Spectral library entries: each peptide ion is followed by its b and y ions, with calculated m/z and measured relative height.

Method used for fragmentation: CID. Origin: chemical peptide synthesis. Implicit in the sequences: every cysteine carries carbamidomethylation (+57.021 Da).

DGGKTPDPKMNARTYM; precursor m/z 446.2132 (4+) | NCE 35
> 150.058|58 y1
> 173.056|28 b2
> 230.077|7 b3
> 230.114|7 b5++
> 278.640|11 b6++
> 285.639|2 y4++
> 299.487|2 b9+++
> 313.122|16 y2
> 343.167|4 b10+++
> 358.172|13 b4
> 378.179|6 y6++
> 381.182|4 b11+++
> 384.680|7 b8++
> 409.527|24 y10+++
> 414.169|27 y3
> 443.699|1 y7++
> 456.894|21 b13+++
> 459.220|32 b5
> 490.577|39 b14+++
> 514.247|14 b10++
> 518.259|49 y13+++
> 570.270|25 y4
> 571.269|18 b11++
> 613.786|18 y10++
> 641.308|25 y5
> 662.313|46 y11++
> 671.299|100 b7
> 684.838|2 b13++
> 712.837|33 y12++
> 735.362|5 b14++
> 755.350|4 y6
> 768.352|3 b8
> 805.395|1 y14++
> 886.391|4 y7
> 896.447|1 b9
> 1111.539|1 y9

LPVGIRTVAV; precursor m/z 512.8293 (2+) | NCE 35
> 189.123|7 y2
> 211.144|11 b2
> 273.174|1 y5++
> 288.192|1 y3
> 310.213|8 b3
> 318.713|1 b6++
> 358.227|1 y7++
> 367.234|5 b4
> 369.237|2 b7++
> 389.239|1 y4
> 418.771|15 b8++
> 454.290|34 b9++
> 456.287|100 y9++
> 480.318|6 b5
> 545.341|10 y5
> 636.419|2 b6
> 658.425|6 y6
> 715.446|42 y7
> 737.467|2 b7
> 814.515|33 y8
> 836.535|17 b8
> 907.572|7 b9
> 911.567|6 y9

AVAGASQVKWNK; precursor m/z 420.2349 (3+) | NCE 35
> 131.081|1 y2++
> 147.113|1 y1
> 171.113|31 b2
> 224.121|1 y3++
> 242.150|5 b3
> 261.156|1 y2
> 288.169|1 y4++
> 299.171|1 b4
> 337.703|1 y5++
> 370.208|1 b5
> 401.732|6 y6++
> 406.735|1 b9++
> 445.248|3 y7++
> 447.235|1 y3
> 457.241|1 b6
> 480.767|3 y8++
> 499.775|1 b10++
> 509.277|44 y9++
> 544.796|100 y10++
> 575.330|1 y4
> 585.299|1 b7
> 594.330|2 y11++
> 674.398|1 y5
> 684.367|1 b8
> 802.457|1 y6
> 812.462|1 b9
> 960.526|1 y8
> 1017.548|1 y9

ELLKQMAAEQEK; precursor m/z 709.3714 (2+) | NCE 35
> 243.134|18 b2
> 276.155|8 y2
> 338.169|4 y6++
> 356.218|6 b3
> 372.210|2 b6++
> 404.214|18 y3
> 443.247|6 b8++
> 467.719|1 y8++
> 484.313|6 b4
> 507.768|4 b9++
> 531.766|35 y9++
> 533.257|18 y4
> 571.797|2 b10++
> 588.308|35 y10++
> 604.294|41 y5
> 612.372|11 b5
> 636.319|7 b11++
> 644.850|27 y11++
> 675.331|52 y6
> 743.412|12 b6
> 806.371|65 y7
> 814.449|10 b7
> 885.486|9 b8
> 934.430|100 y8
> 1014.529|20 b9
> 1062.525|31 y9
> 1142.587|9 b10
> 1175.609|10 y10
> 1271.630|18 b11
> 1288.693|3 y11

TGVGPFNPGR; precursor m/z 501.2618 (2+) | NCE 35
> 159.076|4 b2
> 175.119|1 y1
> 232.140|1 y2
> 258.145|15 b3
> 295.656|1 y5++
> 315.166|16 b4
> 329.193|30 y3
> 344.182|16 y6++
> 372.693|46 y7++
> 412.219|1 b5
> 422.227|57 y8++
> 443.236|11 y4
> 450.738|6 y9++
> 559.287|4 b6
> 590.305|4 y5
> 673.330|5 b7
> 687.357|63 y6
> 744.379|100 y7
> 770.383|1 b8
> 827.405|1 b9
> 843.447|2 y8
> 900.469|1 y9

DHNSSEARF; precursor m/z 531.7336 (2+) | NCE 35
> 166.086|1 y1
> 253.093|81 b2
> 271.104|1 b5++
> 305.153|2 y5++
> 322.187|2 y2
> 367.136|31 b3
> 371.144|1 b7++
> 393.224|39 y3
> 405.691|1 y7++
> 449.194|30 b8++
> 454.168|21 b4
> 474.220|61 y8++
> 522.267|26 y4
> 541.200|1 b5
> 609.299|17 y5
> 670.243|19 b6
> 696.331|43 y6
> 741.280|3 b7
> 810.374|100 y7
> 897.381|1 b8